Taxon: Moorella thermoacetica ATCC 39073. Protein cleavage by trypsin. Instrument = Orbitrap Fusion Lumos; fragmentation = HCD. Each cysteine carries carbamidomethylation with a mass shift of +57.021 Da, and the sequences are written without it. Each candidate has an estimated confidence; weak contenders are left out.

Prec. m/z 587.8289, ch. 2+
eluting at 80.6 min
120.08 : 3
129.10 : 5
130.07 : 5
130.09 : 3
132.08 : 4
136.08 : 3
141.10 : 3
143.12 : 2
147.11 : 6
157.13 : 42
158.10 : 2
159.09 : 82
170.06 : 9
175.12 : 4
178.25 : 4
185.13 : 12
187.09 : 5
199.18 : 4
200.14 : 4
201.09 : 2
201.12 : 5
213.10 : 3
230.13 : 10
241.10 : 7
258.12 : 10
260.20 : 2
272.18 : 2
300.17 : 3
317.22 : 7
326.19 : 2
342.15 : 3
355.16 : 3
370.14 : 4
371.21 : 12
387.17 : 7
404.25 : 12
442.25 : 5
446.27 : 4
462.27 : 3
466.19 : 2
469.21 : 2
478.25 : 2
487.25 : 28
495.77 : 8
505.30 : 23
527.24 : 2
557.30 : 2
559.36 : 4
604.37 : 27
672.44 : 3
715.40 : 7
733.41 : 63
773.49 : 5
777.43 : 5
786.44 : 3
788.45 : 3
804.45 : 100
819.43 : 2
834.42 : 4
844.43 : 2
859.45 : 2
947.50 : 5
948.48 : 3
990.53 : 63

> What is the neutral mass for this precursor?
Multiplying (m/z − 1.00728) by 2 gives a neutral mass of 1173.643 Da.

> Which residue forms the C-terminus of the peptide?
Residue: lysine (K).

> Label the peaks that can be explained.
- y1+, 147.11
- y2+, 260.20
- y3+, 317.22
- y4+, 404.25
- y5+, 505.30
- y6+, 604.37
- y7+, 733.41
- y8+, 804.45
- y9+, 990.53
- y9++, 495.77
- b2+, 185.13
- b3+, 371.21
- b4+, 442.25
- y1-H2O+, 129.10
- y1-NH3+, 130.09
- y7-H2O+, 715.40
- y8-H2O+, 786.44
- y9-NH3++, 487.25
- a2+, 157.13
- int. AE, 201.09
- int. VT, 201.12
- int. WA-CO, 230.13
- int. WA, 258.12
- int. LW-CO, 272.18
- int. LW, 300.17
- int. WAE, 387.17
- imm W, 159.09

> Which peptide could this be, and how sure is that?
ALWAEVTSGLK
Confidence in the match: almost certain, 99%